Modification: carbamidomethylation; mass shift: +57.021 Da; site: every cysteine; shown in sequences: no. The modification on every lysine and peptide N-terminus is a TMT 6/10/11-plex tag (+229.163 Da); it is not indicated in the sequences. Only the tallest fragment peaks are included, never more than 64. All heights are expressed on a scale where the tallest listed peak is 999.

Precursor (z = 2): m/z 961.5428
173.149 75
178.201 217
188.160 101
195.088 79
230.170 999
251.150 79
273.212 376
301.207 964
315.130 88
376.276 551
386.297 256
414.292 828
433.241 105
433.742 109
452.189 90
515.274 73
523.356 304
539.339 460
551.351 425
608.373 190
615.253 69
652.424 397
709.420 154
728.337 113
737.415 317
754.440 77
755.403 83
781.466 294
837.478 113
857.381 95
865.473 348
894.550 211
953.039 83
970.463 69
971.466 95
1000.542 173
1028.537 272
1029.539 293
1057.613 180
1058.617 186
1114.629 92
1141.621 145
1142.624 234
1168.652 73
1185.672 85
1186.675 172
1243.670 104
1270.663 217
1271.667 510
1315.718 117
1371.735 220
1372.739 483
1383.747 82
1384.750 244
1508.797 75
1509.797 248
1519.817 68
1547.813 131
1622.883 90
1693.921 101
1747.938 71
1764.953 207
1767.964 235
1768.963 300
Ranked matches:
  ALHGEQYLELYK (very high)
PTMs: only the fixed ones | Molecular formula: C84[13C]8H142N18[15N]2O24 | Share of listed intensity explained: 69% | Backbone bonds with an ion: 11 of 11 | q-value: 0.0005 | Protein match: Peroxisomal multifunctional enzyme type 2 (Hsd17b4, P51660) | Organism: Mus musculus
Fragment annotation:
* 230.170 = cleaved tag
* 301.207 = b1
* 414.292 = b2
* 376.276 = y1
* 539.339 = y2
* 551.351 = b3
* 652.424 = y3
* 273.212 = a1
* 865.473 = b6
* 737.415 = b5
* 523.356 = a3
* 781.466 = y4
* 1029.539 = b7 13C
* 1028.537 = b7
* 386.297 = a2
* 1371.735 = y9
* 1270.663 = b9
* 894.550 = y5
* 608.373 = b4
* 1058.617 = y6 13C
* 1057.613 = y6
* 1000.542 = a7
* 709.420 = a5
* 1141.621 = b8
* 837.478 = a6
* 433.742 = b6^2 13C
* 433.241 = b6^2
* 452.189 = int HGEQ
* 315.130 = int GEQ
* 1185.672 = y7
* 953.039 = p-NH3^2
* 1383.747 = b10
* 251.150 = int LH
* 195.088 = int HG
* 1508.797 = y10
* 1168.652 = y7-NH3

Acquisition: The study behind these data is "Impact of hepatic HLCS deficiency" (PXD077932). Sample organism: Mus musculus. Conditions of this sample: run type: fraction series; material: liver; genotype: Hlcs floxed; time: 24 h fasted; tmt mix: eGFP-injected control and iCre-injected Hlcs liver knockout; fraction: 5. Proteolysis was carried out with trypsin. The spectra come from Orbitrap Fusion Lumos, and fragmentation was by HCD.